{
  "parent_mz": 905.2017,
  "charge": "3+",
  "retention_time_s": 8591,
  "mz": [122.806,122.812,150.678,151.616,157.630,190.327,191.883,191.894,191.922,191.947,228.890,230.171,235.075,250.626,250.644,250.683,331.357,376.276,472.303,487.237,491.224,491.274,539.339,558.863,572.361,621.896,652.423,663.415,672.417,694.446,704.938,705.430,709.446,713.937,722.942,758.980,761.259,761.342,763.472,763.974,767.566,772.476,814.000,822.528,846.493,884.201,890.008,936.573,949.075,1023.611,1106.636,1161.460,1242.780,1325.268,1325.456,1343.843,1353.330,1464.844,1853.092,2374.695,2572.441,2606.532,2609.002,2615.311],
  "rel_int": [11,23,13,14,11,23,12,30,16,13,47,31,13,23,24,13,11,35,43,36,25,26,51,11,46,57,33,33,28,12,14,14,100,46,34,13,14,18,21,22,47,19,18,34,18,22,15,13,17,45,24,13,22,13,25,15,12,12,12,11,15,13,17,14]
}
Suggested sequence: (tmt)-LK(tmt)QDTVVTTVM(ox)SNLGLYK(tmt)
ID confidence: 99%
Formula: C113[13C]12H212N25[15N]3O35S
Monoisotopic mass: 2712.5704 Da
Precursor mass error: +4.7 ppm
Matched intensity: 50%
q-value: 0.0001
Protein: Phosphoglucosamine mutase (glmM, A0AAX0K2R7)
Precursor neutral mass: 2712.583 Da
Order taken from the database: L1-D4, T5-V6
Peaks accounted for: {"y4": 709.446, "b7++": 621.896, "y2": 539.339, "b6++": 572.361, "b9-H2O++": 713.937, "y7": 1023.611, "b4++": 472.303, "y1": 376.276, "y5": 822.528, "b9++": 722.942, "b8-H2O++": 663.415, "y3": 652.423, "tag ion": 230.171, "b8++": 672.417, "y8-CH4SO": 1106.636, "b7": 1242.780, "b10-H2O++ isotope": 763.974, "b10-H2O++": 763.472, "b10++": 772.476, "b8": 1343.843, "y6": 936.573, "internal M(ox)S": 235.075}

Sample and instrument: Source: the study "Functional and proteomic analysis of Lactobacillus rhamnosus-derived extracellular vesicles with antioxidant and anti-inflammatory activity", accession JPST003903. The sample was prepared from Lacticaseibacillus rhamnosus. The digest was prepared with trypsin. Fragmentation was carried out by HCD.